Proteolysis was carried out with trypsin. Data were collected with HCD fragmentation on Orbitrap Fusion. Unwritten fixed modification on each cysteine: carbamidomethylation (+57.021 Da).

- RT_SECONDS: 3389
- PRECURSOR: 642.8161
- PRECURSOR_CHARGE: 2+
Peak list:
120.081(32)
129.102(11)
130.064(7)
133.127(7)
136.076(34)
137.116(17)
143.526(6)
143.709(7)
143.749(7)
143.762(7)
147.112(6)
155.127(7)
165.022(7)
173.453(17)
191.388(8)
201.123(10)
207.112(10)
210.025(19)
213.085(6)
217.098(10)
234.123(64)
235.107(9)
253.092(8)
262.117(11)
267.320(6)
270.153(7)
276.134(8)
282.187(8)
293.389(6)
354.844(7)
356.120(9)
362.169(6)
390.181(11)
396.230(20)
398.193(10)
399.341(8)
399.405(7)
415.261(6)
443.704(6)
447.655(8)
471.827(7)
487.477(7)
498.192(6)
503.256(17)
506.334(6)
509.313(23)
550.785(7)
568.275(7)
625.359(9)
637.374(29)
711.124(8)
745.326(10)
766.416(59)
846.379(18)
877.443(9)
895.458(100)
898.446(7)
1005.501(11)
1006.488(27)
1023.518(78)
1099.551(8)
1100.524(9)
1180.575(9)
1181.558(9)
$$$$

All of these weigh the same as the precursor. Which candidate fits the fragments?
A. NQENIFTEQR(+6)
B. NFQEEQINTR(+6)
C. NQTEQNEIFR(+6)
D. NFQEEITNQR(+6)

Answer B: NFQEEQINTR(+6). b and y ions with a match: 0 for A, 9 for B, 0 for C and 6 for D.

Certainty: near certain
Peak identities: 282.187 y2+ | 396.230 y3+ | 509.313 y4+ | 637.374 y5+ | 766.416 y6+ | 895.458 y7+ | 1023.518 y8+ | 262.117 b2+ | 390.181 b3+ | 877.443 y7-H2O+ | 1005.501 y8-H2O+ | 1006.488 y8-NH3+ | 503.256 y8-H2O++ | 234.123 a2+ | 276.134 FQ internal | 120.081 imm. F